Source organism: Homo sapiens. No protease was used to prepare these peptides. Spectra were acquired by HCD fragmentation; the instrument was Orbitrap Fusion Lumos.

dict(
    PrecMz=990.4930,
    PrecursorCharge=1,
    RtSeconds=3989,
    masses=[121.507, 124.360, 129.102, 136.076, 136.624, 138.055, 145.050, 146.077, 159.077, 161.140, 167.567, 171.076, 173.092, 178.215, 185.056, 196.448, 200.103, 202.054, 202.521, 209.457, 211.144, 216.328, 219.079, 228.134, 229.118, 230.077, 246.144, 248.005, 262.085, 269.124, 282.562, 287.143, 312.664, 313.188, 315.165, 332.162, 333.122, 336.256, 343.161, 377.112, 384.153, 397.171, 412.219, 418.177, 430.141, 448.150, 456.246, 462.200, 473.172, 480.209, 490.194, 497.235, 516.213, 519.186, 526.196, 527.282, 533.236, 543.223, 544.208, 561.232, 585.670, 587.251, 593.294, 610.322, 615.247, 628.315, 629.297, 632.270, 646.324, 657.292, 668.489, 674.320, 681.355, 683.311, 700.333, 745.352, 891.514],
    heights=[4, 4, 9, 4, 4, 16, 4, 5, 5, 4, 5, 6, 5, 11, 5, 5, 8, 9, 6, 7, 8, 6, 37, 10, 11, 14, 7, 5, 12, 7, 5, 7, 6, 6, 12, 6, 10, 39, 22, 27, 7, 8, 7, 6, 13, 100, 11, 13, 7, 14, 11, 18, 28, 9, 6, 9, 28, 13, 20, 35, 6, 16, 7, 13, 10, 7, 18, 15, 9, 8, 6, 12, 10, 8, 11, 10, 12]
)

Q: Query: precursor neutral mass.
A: By the relation M = (m/z − 1.00728) × 1, M is 989.486 Da.

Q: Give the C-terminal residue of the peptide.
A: V = valine.

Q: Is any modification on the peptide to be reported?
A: Yep: oxidation on M2.

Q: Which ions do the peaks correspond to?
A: {"246.144": "y2 +QV", "219.079": "b2 +AM[+15.9949]", "333.122": "b3 +N", "448.150": "b4 +D", "561.232": "b5 +I", "674.320": "b6 +L", "745.352": "b7 +A", "228.134": "y2-H2O", "269.124": "b3-CH4SO", "384.153": "b4-CH4SO", "430.141": "b4-H2O", "497.235": "b5-CH4SO", "543.223": "b5-H2O", "544.208": "b5-NH3", "610.322": "b6-CH4SO", "657.292": "b6-NH3", "681.355": "b7-CH4SO", "533.236": "a5", "646.324": "a6", "313.188": "LAQ internal", "343.161": "NDI internal", "377.112": "M[+15.9949]ND internal", "456.246": "NDIL internal", "490.194": "M[+15.9949]NDI internal"}

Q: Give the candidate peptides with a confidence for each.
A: AM[+15.9949]NDILAQV - high

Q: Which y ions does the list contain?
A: y2.

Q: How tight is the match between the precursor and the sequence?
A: Taking 990.4925 as the calculated m/z, the error equals +0.5 ppm.